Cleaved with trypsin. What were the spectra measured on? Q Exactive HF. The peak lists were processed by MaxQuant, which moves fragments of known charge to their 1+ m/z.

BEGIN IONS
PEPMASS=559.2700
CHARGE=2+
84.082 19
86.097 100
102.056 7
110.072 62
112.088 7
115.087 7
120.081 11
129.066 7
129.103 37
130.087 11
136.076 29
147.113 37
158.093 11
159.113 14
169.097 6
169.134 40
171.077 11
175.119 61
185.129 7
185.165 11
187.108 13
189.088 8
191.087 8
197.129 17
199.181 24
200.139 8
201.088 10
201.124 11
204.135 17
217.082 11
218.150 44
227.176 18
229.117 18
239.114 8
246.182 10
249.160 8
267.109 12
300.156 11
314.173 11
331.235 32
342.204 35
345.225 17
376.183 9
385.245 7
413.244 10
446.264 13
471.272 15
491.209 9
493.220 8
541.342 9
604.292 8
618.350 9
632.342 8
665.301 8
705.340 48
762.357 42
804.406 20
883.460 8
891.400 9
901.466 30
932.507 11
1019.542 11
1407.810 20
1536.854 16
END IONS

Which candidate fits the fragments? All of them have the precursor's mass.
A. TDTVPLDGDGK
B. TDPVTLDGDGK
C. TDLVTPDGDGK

B, peptide TDPVTLDGDGK.

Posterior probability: 99%
Assignments: 147.113 [y1] | 204.135 [y2] | 376.183 [y4] | 491.209 [y5] | 604.292 [y6] | 705.340 [y7] | 804.406 [y8] | 901.466 [y9] | 217.082 [b2] | 129.103 [y1-H2O] | 130.087 [y1-NH3] | 187.108 [y2-NH3] | 883.460 [y9-H2O] | 189.088 [a2] | 84.082 [K-NH3 immonium] | 86.097 [L/I immonium]